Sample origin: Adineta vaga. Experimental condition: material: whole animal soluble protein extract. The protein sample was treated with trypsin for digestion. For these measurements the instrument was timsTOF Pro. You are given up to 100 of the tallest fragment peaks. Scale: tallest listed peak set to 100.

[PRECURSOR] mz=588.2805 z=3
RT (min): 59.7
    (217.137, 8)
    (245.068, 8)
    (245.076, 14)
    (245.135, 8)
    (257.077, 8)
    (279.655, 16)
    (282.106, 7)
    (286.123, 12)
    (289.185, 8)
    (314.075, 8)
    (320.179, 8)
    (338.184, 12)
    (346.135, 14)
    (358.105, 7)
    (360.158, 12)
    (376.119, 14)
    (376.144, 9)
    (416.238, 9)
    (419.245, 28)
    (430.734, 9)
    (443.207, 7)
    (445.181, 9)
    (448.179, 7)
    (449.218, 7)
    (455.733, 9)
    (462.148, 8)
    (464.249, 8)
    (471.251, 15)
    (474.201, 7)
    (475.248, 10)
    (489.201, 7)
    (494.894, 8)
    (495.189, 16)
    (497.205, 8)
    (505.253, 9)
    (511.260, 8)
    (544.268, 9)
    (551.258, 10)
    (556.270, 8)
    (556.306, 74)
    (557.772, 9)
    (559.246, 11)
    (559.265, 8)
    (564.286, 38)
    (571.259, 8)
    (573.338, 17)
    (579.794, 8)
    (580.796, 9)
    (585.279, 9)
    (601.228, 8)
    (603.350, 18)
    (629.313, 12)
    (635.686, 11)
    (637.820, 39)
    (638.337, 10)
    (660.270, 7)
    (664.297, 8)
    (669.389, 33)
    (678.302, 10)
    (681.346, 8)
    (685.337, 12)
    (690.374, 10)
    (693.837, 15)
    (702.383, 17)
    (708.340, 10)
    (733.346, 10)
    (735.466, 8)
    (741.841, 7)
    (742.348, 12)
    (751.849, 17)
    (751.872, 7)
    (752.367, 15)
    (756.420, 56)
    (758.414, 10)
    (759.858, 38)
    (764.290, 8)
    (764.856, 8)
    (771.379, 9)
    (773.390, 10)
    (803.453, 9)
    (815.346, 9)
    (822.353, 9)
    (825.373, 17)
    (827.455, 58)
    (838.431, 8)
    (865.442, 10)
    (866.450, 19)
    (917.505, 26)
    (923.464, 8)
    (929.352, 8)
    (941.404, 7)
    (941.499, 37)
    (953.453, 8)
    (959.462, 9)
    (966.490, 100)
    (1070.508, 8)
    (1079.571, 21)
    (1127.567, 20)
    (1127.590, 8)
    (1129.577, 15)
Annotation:
556.306: y4
827.455: y7
756.420: y6
637.820: y11++
564.286: y10++
759.858: y13++
941.499: y8
669.389: y5
419.245: y3
1127.567: y10
825.373: y14++
471.251: y8++
693.837: y12-NH3++
376.119: int MDE
360.158: b3
338.184: int SLH
629.313: y11-NH3++
217.137: a2
245.135: b2
358.105: int MDE-H2O
489.201: b4
Interpretation: IMDEFGENASLHMLR, confident, 99%
Mods: none
Chemical formula: C75H119N21O24S2
Mass error: +1.0 ppm
Share of listed intensity explained: 38%
Backbone bonds with an ion: 11 of 14
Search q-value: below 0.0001
Observed mass: 1761.820 Da